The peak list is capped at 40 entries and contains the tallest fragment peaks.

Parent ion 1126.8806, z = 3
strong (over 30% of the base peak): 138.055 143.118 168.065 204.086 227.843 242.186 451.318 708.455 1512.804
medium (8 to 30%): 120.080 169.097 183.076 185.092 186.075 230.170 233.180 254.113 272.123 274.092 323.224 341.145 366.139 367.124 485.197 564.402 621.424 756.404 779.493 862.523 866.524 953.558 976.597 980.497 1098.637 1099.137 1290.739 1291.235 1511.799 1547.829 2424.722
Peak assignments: 451.318 is y1 +K[TMTpro], 564.402 is y2 +I, 621.424 is y3 +G, 708.455 is y4 +S, 779.493 is y5 +A, 866.524 is y6 +S, 953.558 is y7 +S, 1511.799 is y12, 756.404 is y12²⁺, 272.123 is b3 +[Acetyl]-ASA, 183.076 is b2-H2O, 254.113 is b3-H2O, 341.145 is b4-H2O, 485.197 is b6-H2O, 120.080 is immonium F, 1512.804 is y12 iso1
Call: [Acetyl]-ASASSGPSSSVGFSSFDPAVPSC[Carbamidomethyl]TLSSASGIK[TMTpro], probability 0.90
PTMs: acetylation on the N-terminus, carbamidomethylation on C23 and a TMTpro tag on K32
Calculated mass: 3377.6258 Da
Mass error: -1.7 ppm
Protein: Isoform 2 of Phosphatidylinositol 4-phosphate 5-kinase type-1 alpha (PIP5K1A, Q99755-2)
Location: 2-33
Neutral mass: 3377.620 Da

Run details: The sample is from Homo sapiens. Sample conditions: method: TMTpro 18-plex, Orbitrap HCD MS2. Digestion protease: trypsin. Fragmentation = HCD.